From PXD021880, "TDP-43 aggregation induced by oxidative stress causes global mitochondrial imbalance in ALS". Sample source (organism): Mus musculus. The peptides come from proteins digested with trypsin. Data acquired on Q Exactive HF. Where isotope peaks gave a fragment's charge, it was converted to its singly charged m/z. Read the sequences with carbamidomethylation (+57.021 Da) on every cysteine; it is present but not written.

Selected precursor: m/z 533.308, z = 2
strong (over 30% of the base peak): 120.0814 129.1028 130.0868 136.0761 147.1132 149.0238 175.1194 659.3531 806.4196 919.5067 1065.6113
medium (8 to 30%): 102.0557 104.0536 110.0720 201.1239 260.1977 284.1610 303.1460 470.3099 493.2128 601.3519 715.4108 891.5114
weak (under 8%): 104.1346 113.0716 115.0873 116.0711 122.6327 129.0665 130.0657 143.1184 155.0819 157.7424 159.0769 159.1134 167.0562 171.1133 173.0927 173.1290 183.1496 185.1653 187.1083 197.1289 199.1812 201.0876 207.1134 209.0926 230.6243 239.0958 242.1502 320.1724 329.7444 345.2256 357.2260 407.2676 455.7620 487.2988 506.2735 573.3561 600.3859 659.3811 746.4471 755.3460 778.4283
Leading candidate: YRPLEFLK 85% or another sequence or form 15%
Elemental formula: C52H80N12O12
Monoisotopic mass: 1064.6019 Da
Cleavages seen: 4 of 7
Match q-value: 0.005
Protein: FLYWCH-type zinc finger-containing protein 1 (Flywch1, Q8CI03)
Location: 230-237
Species: Mus musculus
Measured neutral mass: 1064.601 Da
Fragment ions: imm(E) = 102.0557, imm(F) = 120.0814, y1-H2O = 129.1028, y1-NH3 = 130.0868, imm(Y) = 136.0761, y1 = 147.1132, y2 = 260.1977, b2-NH3 = 303.1460, b2 = 320.1724, y3 = 407.2676, b5 = 659.3531, y6 = 746.4471, a6 = 778.4283, b6 = 806.4196, a7 = 891.5114, b7 = 919.5067, precursor = 1065.6113